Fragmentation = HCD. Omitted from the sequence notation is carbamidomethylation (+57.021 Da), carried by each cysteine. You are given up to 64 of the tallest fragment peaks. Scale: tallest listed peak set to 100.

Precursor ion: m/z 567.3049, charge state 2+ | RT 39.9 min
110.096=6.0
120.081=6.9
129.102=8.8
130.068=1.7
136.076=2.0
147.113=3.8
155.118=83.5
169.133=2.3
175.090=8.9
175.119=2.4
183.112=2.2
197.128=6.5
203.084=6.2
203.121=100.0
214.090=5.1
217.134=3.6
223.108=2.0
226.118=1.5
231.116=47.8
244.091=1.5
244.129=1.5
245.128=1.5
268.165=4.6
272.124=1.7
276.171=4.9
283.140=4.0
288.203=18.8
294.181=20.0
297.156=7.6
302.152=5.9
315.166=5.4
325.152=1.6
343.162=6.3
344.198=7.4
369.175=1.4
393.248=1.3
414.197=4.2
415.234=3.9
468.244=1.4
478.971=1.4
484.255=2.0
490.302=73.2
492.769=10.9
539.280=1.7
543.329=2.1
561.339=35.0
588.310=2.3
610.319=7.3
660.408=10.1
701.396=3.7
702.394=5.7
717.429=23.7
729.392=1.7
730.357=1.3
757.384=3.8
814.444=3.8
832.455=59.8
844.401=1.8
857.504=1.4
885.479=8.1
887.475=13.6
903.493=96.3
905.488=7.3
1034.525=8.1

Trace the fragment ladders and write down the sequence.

From precursor m/z 567.3049 and charge 2+, the neutral mass comes to 1132.595 Da.

y series, C-terminal end first, starting from the mass of water plus a proton (19.018):
y1 147.113: +128.095 = K
y2 294.181: +147.068 = F
y3 393.248: +99.067 = V
y4 490.302: +97.054 = P
y5 561.339: +71.037 = A
y6 660.408: +99.069 = V
y7 717.429: +57.021 = G
y8 832.455: +115.026 = D
y9 903.493: +71.038 = A
y10 1034.525: +131.032 = M
End of the y ladder to MH+: 99.08 = V

b ions in order from the N-terminus, measured from a proton (1.007):
b2 231.116: +230.109 = possibly E + T, or M + V
b3 302.152: +71.036 = A

Assigned peptide VMADGVAPVFK, theoretical mass 1132.595 Da.

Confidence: confident, 99%
Marked peaks: 120.08 imm(F), 129.10 y1-H2O+, 147.11 y1+, 169.13 internal-PV-CO, 175.09 internal-MA-CO, 197.13 internal-PV, 203.08 internal-MA, 203.12 a2+, 231.12 b2+, 244.09 internal-ADG, 268.17 internal-VAP, 272.12 internal-DGV, 276.17 y2-H2O+, 294.18 y2+, 302.15 b3+, 343.16 internal-ADGV, 344.20 internal-PVF, 393.25 y3+, 415.23 internal-APVF, 490.30 y4+, 561.34 y5+, 660.41 y6+, 717.43 y7+, 814.44 y8-H2O+, 832.46 y8+, 885.48 y9-H2O+, 903.49 y9+, 1034.53 y10+